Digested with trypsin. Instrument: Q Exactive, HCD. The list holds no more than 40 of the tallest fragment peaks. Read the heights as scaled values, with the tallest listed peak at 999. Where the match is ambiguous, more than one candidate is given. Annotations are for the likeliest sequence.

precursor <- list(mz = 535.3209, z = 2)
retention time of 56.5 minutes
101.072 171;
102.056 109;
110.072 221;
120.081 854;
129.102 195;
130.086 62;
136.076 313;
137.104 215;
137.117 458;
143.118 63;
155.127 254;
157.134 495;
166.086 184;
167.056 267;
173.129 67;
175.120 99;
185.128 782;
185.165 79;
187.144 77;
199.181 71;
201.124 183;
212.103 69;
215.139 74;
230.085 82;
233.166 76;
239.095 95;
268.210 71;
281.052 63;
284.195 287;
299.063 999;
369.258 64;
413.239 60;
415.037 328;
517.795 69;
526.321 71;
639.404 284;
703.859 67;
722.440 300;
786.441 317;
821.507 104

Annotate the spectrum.
imm. E 102.056, a2 157.134, b2 185.128, b3 284.195, y3 413.239, y4 526.321, y5 639.404, y6-CH4SO 722.440, b7 786.441, y7-CH4SO 821.507

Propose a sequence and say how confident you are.
ALVM[Oxidation]LLEVR[Label:13C(6)15N(4)]
Certainty: secure, 99%

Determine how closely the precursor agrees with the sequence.
Calculation gives m/z 535.3193, hence an error of +3.0 ppm.

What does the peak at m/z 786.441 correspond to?
Identity of m/z 786.441: b7 - the first 7 residues (ALVMLLE), charge 1+.